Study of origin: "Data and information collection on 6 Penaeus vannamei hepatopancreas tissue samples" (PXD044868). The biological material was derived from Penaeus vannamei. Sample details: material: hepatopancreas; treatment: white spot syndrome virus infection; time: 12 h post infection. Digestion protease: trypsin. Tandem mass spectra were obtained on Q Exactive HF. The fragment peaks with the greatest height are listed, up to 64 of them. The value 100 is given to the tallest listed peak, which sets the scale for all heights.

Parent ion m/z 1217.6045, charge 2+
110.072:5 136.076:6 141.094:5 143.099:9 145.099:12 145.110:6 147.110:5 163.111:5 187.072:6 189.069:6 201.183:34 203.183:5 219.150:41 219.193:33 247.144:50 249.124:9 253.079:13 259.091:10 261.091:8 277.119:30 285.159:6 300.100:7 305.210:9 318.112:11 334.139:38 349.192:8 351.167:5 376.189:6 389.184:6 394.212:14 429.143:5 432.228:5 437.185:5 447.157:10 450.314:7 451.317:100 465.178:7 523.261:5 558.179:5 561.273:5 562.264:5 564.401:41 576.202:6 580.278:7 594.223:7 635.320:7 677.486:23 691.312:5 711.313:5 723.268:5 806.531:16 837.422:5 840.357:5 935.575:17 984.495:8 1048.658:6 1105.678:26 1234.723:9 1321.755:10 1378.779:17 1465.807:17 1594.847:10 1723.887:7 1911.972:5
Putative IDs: {"FVFEGMEESGSEGLEELLK[iTRAQ8plex]": "99%"}
PTMs: an iTRAQ 8-plex tag on K19
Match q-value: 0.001
Stretches of unproven order: F1-V2
Fragment matches: internal EG (187.072), internal GM (189.069), a2 (219.150), b2 (247.144), internal FE-CO (249.124), internal EE (259.091), internal ME (261.091), internal FE (277.119), internal EGM-H2O (300.100), whole tag (305.210), internal EGM (318.112), internal FEG (334.139), internal VFE (376.189), b3 (394.212), internal EGME (447.157), y1 (451.317), internal FEGM (465.178), b4 (523.261), b5-H2O (562.264), y2 (564.401), b5 (580.278), y3 (677.486), b6 (711.313), y4 (806.531), b7 (840.357), y5 (935.575), y6 (1048.658), y7 (1105.678), y8 (1234.723), y9 (1321.755), y10 (1378.779), y11 (1465.807), y12 (1594.847), y13 (1723.887), y15 (1911.972)